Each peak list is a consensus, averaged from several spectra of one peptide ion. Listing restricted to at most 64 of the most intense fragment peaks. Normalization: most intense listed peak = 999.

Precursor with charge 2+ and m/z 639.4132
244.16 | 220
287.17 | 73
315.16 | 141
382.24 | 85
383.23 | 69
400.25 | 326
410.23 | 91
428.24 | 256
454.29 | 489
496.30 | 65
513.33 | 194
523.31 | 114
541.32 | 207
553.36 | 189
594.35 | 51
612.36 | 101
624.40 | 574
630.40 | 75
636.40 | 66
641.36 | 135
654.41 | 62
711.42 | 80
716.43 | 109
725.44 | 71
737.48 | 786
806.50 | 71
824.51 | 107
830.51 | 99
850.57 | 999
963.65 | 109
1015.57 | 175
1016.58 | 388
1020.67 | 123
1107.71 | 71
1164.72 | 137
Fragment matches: {"y2 +PK": 244.16, "y4 +PI": 454.29, "y5 +V": 553.36, "y6 +A": 624.40, "y7 +I": 737.48, "y8 +L": 850.57, "y9 +I": 963.65, "y10 +G": 1020.67, "y11 +S": 1107.71, "y12 +G": 1164.72, "b4": 315.16, "b5 +I": 428.24, "b6 +L": 541.32, "b7 +I": 654.41, "b8 +A": 725.44, "b9 +V": 824.51, "b5-H2O": 410.23, "b6-H2O": 523.31, "b7-H2O": 636.40, "b9-H2O": 806.50, "a4": 287.17, "a5": 400.25, "a6": 513.33, "parent-H2O 2+": 630.40}
Top candidate: LGSGILIAVPIPK
Probability correct: 99%
Could also be: -
Mods: none
Formula: C61H108N14O15
Explained intensity: 80%
Backbone bonds with an ion: 10 of 12
Residues whose order the peaks leave open: P10-I11, P12-K13

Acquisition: Sample origin: Zea mays. MS2 fragmentation method: CID.